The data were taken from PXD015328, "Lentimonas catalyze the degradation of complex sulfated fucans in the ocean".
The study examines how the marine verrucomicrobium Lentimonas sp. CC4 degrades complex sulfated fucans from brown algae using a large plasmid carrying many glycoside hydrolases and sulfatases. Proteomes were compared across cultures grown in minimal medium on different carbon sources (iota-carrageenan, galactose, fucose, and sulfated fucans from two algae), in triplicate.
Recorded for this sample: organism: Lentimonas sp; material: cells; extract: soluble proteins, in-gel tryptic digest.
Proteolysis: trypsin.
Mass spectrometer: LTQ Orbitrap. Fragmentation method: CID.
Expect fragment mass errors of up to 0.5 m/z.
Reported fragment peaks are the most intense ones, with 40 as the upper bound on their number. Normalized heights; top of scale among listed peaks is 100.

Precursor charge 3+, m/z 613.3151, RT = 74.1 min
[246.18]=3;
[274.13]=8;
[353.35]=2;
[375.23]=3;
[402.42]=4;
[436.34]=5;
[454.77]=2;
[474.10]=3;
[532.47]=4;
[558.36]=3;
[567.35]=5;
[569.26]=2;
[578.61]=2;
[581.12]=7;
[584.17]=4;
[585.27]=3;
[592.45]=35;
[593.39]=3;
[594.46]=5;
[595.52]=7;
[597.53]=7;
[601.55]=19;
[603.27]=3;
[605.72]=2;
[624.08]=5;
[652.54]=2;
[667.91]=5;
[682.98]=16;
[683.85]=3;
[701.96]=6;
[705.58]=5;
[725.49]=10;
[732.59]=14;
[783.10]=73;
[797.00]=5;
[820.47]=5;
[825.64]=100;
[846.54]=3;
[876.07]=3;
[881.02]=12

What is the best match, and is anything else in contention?
1. STGEVMGLDKDLGVAFAK 99%

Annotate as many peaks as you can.
246.18 is b3, 375.23 is b4, 436.34 is y4, 532.47 is y10^2, 567.35 is b11^2, 592.45 is y6, 593.39 is y6 13C, 624.08 is b12^2, 652.54 is b13^2, 682.98 is y13^2, 701.96 is b14^2, 705.58 is y7, 732.59 is y14^2, 797.00 is y15^2, 820.47 is y8, 825.64 is y16^2, 846.54 is b17^2, 876.07 is y17^2

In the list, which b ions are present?
b3, b4, b11, b12, b13, b14 and b17.